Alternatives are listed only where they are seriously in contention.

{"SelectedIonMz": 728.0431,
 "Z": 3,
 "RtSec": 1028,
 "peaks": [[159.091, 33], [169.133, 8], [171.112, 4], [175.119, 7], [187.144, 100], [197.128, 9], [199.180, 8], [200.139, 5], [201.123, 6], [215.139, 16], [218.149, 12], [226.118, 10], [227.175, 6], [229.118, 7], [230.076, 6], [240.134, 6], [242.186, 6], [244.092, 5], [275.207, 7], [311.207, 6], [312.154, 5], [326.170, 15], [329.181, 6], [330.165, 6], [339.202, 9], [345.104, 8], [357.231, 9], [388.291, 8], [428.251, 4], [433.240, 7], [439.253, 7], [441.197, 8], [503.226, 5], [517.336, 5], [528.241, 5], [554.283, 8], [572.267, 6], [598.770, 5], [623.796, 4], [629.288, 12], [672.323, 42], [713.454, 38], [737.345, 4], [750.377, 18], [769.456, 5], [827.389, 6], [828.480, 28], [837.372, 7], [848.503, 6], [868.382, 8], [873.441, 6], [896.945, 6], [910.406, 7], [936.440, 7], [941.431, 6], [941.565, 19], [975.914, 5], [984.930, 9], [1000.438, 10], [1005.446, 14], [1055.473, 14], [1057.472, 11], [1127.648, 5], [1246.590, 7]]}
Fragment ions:
  275.21 y2
  388.29 y3
  517.34 y4
  713.45 y6
  357.23 y6^2
  828.48 y7
  941.57 y8
  1127.65 y9
  572.27 b5
  629.29 b6
  827.39 b8
  941.43 b9
  1055.47 b10
  528.24 b10^2
  240.13 b2-NH3
  226.12 AGP internal
  244.09 DAG internal
  312.15 DPV internal
  326.17 IDP internal
  439.25 PVEL internal
  441.20 DPVE internal
  159.09 W immonium
Best match: KQEDAGPTNNWIDPVELKK
Reliability: 0.99
Molecular formula: C96H152N26O32 | Matched intensity: 37% | Backbone bonds with an ion: 11 of 18 | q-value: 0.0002 | Protein match: Phosphoenolpyruvate carboxykinase [GTP] (pckG, L7VR03) | Measured neutral mass: 2181.107 Da | Order not shown by the fragments: K1-A5, P7-T8, P14-V15
Likely co-fragmented peptide: TIDNDLWGTDHC[Carbamidomethyl]PGYGSAAK [z=3] - b2 215.14, y2 218.15, b3 330.17, y5 433.24, b6 672.32, y8 750.38, y9 910.41

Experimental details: Conditions of this sample: organism: SEM1b microbial consortium (Ruminiclostridium thermocellum, Coprothermobacter proteolyticus, Methanothermobacter thermautotrophicus and others); material: cells from culture; medium: spruce cellulose medium; time: 18 h. Digestion: trypsin. Peptides were fragmented with HCD and the spectra were recorded on Q Exactive.